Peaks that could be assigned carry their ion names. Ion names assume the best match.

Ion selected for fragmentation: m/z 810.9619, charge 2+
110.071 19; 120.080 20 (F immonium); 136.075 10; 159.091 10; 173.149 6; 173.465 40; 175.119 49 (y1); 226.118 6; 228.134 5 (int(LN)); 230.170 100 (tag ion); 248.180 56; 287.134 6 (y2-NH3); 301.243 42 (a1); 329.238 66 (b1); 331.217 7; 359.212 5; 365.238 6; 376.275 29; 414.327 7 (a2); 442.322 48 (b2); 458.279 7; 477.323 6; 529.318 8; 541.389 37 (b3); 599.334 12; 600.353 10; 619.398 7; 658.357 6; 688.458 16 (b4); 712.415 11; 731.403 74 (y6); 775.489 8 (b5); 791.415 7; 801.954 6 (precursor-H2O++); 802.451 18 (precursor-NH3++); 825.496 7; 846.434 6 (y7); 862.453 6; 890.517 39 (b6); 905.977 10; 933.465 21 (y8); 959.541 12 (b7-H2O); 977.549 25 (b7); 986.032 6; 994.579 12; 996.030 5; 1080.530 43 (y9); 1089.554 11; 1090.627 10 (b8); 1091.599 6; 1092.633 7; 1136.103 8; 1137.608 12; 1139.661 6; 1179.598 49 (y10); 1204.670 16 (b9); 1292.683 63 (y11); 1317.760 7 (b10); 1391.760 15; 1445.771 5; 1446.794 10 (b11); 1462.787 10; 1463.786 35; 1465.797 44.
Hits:
1) [+229.1629]-VIVFSDSLNIER	0.99
Chemical formula: C70[13C]4H122N17[15N]O22
Precursor error: +0.4 ppm
Bonds covered: 11 of 11
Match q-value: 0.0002
Source protein: nicotinate phosphoribosyltransferase (CTHT_0058370, G0SCT6)
Species: Chaetomium thermophilum
Neutral mass: 1619.909 Da

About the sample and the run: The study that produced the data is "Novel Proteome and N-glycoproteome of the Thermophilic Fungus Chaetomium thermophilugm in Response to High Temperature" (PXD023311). Sample origin: Thermochaetoides thermophila. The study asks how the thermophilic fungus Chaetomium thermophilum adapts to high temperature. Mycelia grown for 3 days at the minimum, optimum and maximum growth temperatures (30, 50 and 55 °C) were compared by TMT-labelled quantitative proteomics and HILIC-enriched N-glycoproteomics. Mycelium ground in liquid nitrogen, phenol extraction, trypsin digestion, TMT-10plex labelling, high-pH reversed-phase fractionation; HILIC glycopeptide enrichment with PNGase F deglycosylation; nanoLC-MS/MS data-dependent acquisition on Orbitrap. Sample conditions: strain: CGMCC 3.17990; material: mycelium; medium: CCM medium; time: 3 days growth; temperature: 30, 50 and 55 °C mixed in one TMT set; fraction: 9. Enzyme: trypsin. Fragment spectra were generated by HCD and measured on Q Exactive Plus.